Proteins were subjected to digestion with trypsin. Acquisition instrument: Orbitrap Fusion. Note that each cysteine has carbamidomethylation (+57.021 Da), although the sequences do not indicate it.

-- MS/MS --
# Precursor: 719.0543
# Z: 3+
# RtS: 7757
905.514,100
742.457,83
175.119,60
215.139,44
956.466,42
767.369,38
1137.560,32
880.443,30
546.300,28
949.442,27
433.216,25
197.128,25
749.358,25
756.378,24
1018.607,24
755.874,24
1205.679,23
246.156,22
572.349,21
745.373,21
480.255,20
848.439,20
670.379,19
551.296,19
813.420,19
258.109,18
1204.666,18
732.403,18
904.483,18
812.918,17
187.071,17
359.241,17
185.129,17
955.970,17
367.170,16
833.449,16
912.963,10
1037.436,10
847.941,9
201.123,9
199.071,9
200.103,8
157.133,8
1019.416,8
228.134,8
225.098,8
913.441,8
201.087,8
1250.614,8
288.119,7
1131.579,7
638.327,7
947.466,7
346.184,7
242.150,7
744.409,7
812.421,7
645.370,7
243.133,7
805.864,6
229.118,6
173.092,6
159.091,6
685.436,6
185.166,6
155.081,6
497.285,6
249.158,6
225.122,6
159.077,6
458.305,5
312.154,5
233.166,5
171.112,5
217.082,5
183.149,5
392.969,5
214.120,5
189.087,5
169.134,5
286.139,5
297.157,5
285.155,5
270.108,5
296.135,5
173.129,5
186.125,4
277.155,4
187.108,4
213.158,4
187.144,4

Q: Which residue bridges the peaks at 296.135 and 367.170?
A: The two peaks differ by 71.035; this matches alanine (A), residue mass 71.037.

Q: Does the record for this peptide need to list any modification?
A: No, there is none to report.

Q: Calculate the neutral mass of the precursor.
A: The m/z less the proton mass (1.00728), all multiplied by 3, is 2154.141 Da.

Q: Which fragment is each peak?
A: 175.12 y1; 246.16 y2; 359.24 y3; 458.31 y4; 572.35 y5; 685.44 y6; 742.46 y7; 905.51 y8; 1018.61 y9; 1204.67 y11; 225.10 b2; 296.14 b3; 367.17 b4; 480.26 b5; 551.30 b6; 638.33 b7; 767.37 b8; 880.44 b9; 1137.56 b12; 1250.61 b13; 749.36 b8-H2O; 157.13 internal AL-CO; 159.08 internal AS; 171.11 internal GL; 185.13 internal AL; 185.17 internal VL-CO; 186.13 internal NV-CO; 187.07 internal GE; 189.09 internal SE-CO; 199.07 internal SE-H2O; 213.16 internal VL; 214.12 internal NV; 215.14 internal EL-CO; 217.08 internal SE; 225.12 internal EL-H2O; 228.13 internal LN; 242.15 internal LAG; 243.13 internal EL; 249.16 internal IY-CO; 258.11 internal AGE; 270.11 internal ASE-H2O; 277.16 internal IY; 285.16 internal GLN; 288.12 internal ASE; 1205.68 y11 isotope

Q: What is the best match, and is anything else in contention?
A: SHAALASELAGEIYGLNVLAR
Assignment confidence: 99%

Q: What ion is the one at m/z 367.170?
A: The peak at m/z 367.170 is assigned to b4, which represents the first 4 residues (SHAA), charge 1+.

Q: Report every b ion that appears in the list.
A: b2, b3, b4, b5, b6, b7, b8, b9, b12 and b13.

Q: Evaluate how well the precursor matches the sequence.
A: The error is -1.0 ppm relative to the theoretical m/z of 719.0550.